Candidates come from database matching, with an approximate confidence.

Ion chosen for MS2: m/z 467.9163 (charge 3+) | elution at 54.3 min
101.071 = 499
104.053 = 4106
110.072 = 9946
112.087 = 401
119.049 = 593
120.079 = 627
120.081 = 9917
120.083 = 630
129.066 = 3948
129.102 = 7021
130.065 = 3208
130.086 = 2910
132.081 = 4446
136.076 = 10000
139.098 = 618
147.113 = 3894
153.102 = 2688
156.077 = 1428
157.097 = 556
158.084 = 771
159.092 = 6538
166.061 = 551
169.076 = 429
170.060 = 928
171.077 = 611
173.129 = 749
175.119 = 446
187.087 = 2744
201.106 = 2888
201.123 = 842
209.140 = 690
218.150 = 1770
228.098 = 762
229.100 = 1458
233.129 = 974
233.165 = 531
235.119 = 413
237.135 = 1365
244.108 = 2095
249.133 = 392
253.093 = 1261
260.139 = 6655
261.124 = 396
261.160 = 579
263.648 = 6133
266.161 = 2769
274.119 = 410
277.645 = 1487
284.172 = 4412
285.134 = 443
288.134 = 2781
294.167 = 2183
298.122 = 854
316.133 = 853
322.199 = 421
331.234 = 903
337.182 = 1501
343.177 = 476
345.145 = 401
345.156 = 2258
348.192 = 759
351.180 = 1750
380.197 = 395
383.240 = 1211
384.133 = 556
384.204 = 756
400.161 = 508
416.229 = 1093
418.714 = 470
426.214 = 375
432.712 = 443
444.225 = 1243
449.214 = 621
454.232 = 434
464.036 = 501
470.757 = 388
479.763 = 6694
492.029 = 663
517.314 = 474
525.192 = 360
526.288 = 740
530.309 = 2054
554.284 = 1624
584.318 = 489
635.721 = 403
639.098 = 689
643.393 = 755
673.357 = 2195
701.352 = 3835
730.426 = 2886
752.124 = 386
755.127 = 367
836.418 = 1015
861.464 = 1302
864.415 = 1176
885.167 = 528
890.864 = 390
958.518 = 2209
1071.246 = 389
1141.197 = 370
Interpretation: TWGVPMSLFVHK, 0.99
Modified residues: none
Elemental formula: C67H100N16O15S
Monoisotopic mass: 1400.7275 Da
Intensity explained: 56%
Cleavages seen: 10 of 11
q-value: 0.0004
Source protein: Isoleucine--tRNA ligase (ileS, Q8XA49)
Position in protein: 469-480
Organism: Escherichia coli
Measured neutral mass: 1400.727 Da
Order not fixed by the main ion series: T1-W2
Annotation:
* 104.053 = M immonium
* 110.072 = H immonium
* 120.081 = F immonium
* 129.102 = y1-H2O+
* 130.086 = y1-NH3+
* 147.113 = y1+
* 157.097 = internal GV
* 159.092 = W immonium
* 173.129 = internal SL-CO
* 201.106 = internal PM-CO
* 201.123 = internal SL
* 209.140 = internal VH-CO
* 229.100 = internal PM
* 233.165 = internal LF-CO
* 237.135 = internal VH
* 244.108 = internal WG
* 260.139 = a2+
* 261.160 = internal LF
* 266.161 = y2-H2O+
* 284.172 = y2+
* 288.134 = b2+
* 298.122 = internal PMS-H2O
* 316.133 = internal PMS
* 322.199 = y5++
* 343.177 = internal WGV
* 345.156 = b3+
* 348.192 = internal SLF
* 383.240 = y3+
* 384.204 = internal FVH
* 416.229 = a4+
* 426.214 = b4-H2O+
* 444.225 = b4+
* 470.757 = y8-H2O++
* 479.763 = y8++
* 530.309 = y4+
* 643.393 = y5+
* 730.426 = y6+
* 861.464 = y7+
* 958.518 = y8+

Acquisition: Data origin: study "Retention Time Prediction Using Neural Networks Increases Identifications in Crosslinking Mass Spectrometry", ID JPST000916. The material is from Escherichia coli. The study develops a neural network (xiRT) to predict chromatographic retention times of crosslinked peptides and uses them to rescore crosslink identifications. Data come from a DSS-crosslinked E. coli lysate separated by SEC, SCX, hSAX and reversed-phase chromatography, and from a crosslinked Fanconi anaemia monoubiquitin ligase complex separated by SCX and reversed phase. Experimental condition: strain: K-12 BW25113; material: cell lysate (soluble high molecular weight proteome); treatment: crosslinked with disuccinimidyl suberate; extract: SEC fractions pooled, SCX and hSAX fractionation; fraction: SCX 18, hSAX 10. Proteins were digested with trypsin. The spectra were recorded on Q Exactive.